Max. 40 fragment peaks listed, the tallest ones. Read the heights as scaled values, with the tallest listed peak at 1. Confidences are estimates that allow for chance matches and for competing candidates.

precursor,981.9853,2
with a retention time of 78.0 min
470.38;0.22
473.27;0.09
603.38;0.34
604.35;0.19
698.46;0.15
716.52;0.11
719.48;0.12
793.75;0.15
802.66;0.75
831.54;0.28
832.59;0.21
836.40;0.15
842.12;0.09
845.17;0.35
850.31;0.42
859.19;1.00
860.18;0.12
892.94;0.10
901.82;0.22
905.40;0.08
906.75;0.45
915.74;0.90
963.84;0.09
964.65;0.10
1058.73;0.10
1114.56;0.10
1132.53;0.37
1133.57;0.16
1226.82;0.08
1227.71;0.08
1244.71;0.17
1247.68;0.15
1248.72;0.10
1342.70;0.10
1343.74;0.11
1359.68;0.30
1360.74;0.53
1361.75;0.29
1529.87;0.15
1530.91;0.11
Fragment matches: 473.27 b6-H2O; 603.38 y5; 604.35 b7; 698.46 y6-H2O; 716.52 y6; 719.48 b8; 802.66 b16++; 831.54 y7; 859.19 b17++; 905.40 b10; 915.74 b18++; 1058.73 y9; 1114.56 b12-H2O; 1132.53 b12; 1133.57 b12 iso1; 1244.71 y11; 1247.68 b13; 1248.72 b13 iso1; 1342.70 b14-H2O or y12-NH3; 1343.74 b14-NH3; 1359.68 y12; 1360.74 b14; 1361.75 b14 iso1; 1529.87 y14; 1530.91 y14 iso1
Best candidate: SGAFAGIDGENIDIKDLID
P(correct): 0.99
Modified residues: none
Molecular formula: C85H135N21O32
Calculated mass: 1961.9582 Da
Mass error: -1.1 ppm
Bonds covered: 10 of 18
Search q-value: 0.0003
Species: Butyrivibrio fibrisolvens
Observed mass: 1961.956 Da

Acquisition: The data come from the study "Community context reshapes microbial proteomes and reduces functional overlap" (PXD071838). Digestion: trypsin. How were the ions fragmented? By CID. Expect fragment mass errors of up to 0.5 m/z.